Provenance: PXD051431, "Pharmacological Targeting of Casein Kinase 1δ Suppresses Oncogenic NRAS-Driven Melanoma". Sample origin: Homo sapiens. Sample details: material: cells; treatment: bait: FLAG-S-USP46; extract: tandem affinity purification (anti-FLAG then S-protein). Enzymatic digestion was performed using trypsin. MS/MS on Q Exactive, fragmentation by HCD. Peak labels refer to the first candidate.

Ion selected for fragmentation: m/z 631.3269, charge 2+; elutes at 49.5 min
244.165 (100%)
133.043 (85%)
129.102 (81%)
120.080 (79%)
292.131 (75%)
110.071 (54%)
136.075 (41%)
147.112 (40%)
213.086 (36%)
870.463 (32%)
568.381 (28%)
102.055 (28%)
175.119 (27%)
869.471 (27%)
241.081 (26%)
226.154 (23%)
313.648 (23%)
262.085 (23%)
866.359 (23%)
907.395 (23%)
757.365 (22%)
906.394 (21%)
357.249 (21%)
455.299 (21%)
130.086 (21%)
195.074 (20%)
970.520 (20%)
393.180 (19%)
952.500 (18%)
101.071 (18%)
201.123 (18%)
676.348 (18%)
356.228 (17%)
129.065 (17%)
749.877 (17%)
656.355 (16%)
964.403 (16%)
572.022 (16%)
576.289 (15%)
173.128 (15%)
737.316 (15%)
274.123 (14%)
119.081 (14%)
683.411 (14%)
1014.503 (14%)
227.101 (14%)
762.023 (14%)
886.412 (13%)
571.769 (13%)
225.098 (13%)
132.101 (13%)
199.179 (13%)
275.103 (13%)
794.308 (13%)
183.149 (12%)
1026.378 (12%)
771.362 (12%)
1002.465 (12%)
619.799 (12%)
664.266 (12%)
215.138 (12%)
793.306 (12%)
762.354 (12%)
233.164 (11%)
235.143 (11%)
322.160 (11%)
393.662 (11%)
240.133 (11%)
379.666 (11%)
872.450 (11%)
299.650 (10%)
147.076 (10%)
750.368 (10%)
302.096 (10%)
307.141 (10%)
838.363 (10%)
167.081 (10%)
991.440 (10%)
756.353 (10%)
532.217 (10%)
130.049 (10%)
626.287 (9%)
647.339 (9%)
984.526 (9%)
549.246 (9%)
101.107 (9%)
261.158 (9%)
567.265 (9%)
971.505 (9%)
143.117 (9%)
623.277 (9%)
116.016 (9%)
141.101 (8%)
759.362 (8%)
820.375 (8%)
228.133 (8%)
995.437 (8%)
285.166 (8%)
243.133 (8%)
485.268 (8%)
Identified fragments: [(101.071, "imm. Q"), (101.107, "a_1"), (102.055, "imm. E"), (132.101, "y_1"), (133.043, "imm. C(cam)"), (240.133, "b_2-NH3"), (274.123, "y_2-H2O"), (292.131, "y_2"), (356.228, "b_3"), (393.180, "y_3"), (455.299, "b_4"), (568.381, "b_5"), (683.411, "b_6"), (869.471, "b_8"), (952.500, "b_9-H2O"), (970.520, "b_9")]
First choice: KQVVIDGETC(+57.02)L
Confidence in the match: very likely, 90%
Formula: C53H92N14O19S | Calculated mass: 1260.6384 Da | Precursor error: +0.7 ppm | Explained intensity: 22% | Bonds covered: 7 of 10 | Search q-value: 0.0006 | Precursor neutral mass: 1260.639 Da | Specificity: one end was not made by the enzyme | Residues the ladder does not order: K1-V3, G7-E8